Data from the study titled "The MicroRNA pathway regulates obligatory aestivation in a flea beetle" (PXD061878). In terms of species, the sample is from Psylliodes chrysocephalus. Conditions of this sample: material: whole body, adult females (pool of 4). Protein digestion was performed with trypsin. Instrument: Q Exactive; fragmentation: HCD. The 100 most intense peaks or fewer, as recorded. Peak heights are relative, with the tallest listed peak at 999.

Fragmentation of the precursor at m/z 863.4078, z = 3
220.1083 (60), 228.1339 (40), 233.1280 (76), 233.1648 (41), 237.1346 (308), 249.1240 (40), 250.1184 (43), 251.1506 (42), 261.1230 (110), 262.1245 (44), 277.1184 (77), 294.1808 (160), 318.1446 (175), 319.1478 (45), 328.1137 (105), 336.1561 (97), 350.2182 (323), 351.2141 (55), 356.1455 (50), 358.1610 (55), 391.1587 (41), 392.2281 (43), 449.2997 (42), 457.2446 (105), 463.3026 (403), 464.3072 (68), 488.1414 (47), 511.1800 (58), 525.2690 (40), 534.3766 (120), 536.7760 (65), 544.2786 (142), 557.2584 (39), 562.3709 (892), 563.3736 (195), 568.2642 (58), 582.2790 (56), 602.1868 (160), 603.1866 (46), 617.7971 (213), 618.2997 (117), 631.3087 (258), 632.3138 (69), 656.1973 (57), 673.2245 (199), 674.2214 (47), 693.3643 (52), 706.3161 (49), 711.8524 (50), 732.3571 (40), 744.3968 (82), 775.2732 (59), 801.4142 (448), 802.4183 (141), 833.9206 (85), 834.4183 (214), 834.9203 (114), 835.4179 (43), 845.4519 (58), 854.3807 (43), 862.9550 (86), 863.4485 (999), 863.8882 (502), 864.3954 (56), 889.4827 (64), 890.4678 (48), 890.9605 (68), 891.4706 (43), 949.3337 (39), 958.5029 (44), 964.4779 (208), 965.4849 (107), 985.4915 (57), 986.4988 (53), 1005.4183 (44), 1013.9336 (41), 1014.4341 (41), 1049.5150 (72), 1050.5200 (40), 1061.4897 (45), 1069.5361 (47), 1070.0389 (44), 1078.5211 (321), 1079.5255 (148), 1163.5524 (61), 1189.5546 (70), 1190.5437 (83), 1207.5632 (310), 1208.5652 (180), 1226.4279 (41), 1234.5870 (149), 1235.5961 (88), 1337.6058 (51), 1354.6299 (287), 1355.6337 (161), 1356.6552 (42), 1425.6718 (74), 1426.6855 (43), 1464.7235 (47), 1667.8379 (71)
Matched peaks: y2 (294.1808) | y3 (457.2446) | y4 (544.2786) | y5 (631.3087) | y6 (744.3968) | y7 (801.4142) | y8 (964.4779) | y9 (1078.5211) | y10 (1207.5632) | y11 (1354.6299) | y12 (1425.6718) | y17(2+) (1013.9336) | b2 (237.1346) | b3 (350.2182) | b4 (463.3026) | b5 (562.3709) | b8 (889.4827) | b9 (1049.5150) | b10 (1163.5524) | b10(2+) (582.2790) | b11 (1234.5870) | b11(2+) (617.7971) | y9-NH3 (1061.4897) | y10-H2O (1189.5546) | y10-NH3 (1190.5437) | y11-NH3 (1337.6058) | y17-NH3(2+) (1005.4183) | a5 (534.3766) | int(FE-CO) (249.1240) | int(HI) (251.1506) | int(FE) (277.1184) | int(PDD) (328.1137) | int(FEN) (391.1587) | int(PDDC(+57.02)) (488.1414) | int(PDDC(+57.02)N) (602.1868) | int(PDDC(+57.02)NA) (673.2245) | b4 13C (464.3072) | b5 13C (563.3736) | int(PDDC(+57.02)N) 13C (603.1866) | b11(2+) 13C (618.2997) | y5 13C (632.3138) | y7 13C (802.4183) | y8 13C (965.4849) | y17(2+) 13C (1014.4341) | b9 13C (1050.5200) | y9 13C (1079.5255) | y10 13C (1208.5652) | b11 13C (1235.5961) | y11 13C (1355.6337) | y12 13C (1426.6855)
Suggested sequence: VHILVPDDC(+57.02)NAFENYGLSSYFK (prob. 99%)
Molecular formula: C118H170N28O36S
Explained intensity: 63%
Cleavages seen: 17 of 21
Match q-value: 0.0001
Order not shown by the fragments: V1-H2, P6-D8, F21-K22